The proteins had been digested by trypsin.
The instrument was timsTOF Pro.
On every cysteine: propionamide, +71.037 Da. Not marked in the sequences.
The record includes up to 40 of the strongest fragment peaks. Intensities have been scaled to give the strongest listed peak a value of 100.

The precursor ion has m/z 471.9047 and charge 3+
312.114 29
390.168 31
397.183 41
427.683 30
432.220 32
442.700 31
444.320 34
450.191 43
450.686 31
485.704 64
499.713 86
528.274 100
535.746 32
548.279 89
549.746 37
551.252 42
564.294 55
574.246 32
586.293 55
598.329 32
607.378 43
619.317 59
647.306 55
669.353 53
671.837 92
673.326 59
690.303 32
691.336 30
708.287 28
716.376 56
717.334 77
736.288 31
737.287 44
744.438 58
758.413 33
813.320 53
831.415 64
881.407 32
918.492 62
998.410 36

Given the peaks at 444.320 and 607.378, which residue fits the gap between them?
Observed 163.058, residue mass 163.063, matched to tyrosine (Y).

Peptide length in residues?
Peptide length = 12 residues.

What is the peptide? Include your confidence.
1. ASEAHCHYVVVK [confident, 99%]

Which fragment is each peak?
y4 (444.320), b8^2+ (485.704), y8^2+ (528.274), int. CHYV (574.246), y5 (607.378), y10-H2O^2+ (619.317), y11^2+ (671.837), y6 (744.438), y7 (918.492)